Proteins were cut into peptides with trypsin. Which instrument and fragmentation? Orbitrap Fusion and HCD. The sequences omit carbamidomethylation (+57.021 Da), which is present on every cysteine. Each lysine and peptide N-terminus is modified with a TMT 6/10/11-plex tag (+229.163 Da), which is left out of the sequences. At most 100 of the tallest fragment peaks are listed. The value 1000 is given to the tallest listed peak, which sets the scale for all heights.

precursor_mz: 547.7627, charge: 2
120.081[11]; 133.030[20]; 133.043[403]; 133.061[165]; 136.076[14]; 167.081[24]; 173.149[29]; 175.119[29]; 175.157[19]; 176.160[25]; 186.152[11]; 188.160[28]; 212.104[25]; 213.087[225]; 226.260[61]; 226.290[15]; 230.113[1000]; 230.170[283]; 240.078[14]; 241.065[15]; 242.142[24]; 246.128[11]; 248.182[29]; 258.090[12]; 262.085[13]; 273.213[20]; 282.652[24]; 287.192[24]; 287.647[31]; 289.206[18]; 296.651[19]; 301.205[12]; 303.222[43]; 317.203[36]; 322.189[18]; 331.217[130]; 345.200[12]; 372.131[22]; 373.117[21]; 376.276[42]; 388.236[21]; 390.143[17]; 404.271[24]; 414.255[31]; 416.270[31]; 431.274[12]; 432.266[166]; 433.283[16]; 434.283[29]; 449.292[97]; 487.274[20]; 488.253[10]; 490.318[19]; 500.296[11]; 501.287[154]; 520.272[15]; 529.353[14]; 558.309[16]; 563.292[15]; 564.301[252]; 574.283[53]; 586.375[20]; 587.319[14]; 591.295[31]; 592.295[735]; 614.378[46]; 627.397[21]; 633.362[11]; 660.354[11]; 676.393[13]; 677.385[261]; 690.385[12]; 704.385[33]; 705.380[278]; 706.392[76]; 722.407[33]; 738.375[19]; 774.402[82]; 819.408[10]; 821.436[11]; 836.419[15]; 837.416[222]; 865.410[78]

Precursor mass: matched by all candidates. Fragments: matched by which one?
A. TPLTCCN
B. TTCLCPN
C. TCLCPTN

(B)
Number of matched b and y ions: 2 for A, 8 for B and 2 for C.

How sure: very high
Peak annotations: 133.061 y1; 230.113 y2; 390.143 y3; 331.217 b1; 432.266 b2; 592.295 b3; 705.380 b4; 865.410 b5; 212.104 y2-18; 213.087 y2-17; 372.131 y3-18; 373.117 y3-17; 414.255 b2-18; 574.283 b3-18; 303.222 a1; 404.271 a2; 564.301 a3; 677.385 a4; 837.416 a5; 258.090 internal-CP; 262.085 internal-TC; 133.043 imm. C(cam); 230.170 intact tag